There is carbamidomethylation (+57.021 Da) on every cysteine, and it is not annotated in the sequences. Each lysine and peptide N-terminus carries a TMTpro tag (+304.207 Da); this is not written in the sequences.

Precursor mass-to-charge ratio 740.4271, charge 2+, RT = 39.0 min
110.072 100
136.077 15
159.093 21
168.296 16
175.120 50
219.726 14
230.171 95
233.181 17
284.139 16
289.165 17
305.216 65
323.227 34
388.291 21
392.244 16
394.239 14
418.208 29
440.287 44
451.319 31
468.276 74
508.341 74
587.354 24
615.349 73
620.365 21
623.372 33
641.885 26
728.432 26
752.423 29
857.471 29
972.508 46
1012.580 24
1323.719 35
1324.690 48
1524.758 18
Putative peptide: YFIEDGK
Probability: 0.50
Competing matches: YFLEDGK (0.50)
The I/L forms fit the peaks equally well.
Measured neutral mass: 1478.840 Da
Labelled peaks (first sequence):
136.08  Y immonium
305.22  whole tag
440.29  a_1
451.32  y_1
468.28  b_1
508.34  y_2
587.35  a_2
615.35  b_2
623.37  y_3
728.43  b_3
752.42  y_4
857.47  b_4
972.51  b_5
1012.58  y_6

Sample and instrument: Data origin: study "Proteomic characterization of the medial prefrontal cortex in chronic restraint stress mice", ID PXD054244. Species: Mus musculus. Conditions of this sample: material: medial prefrontal cortex. The enzyme used for digestion was trypsin. Mass spectrometer used: Orbitrap Fusion Lumos.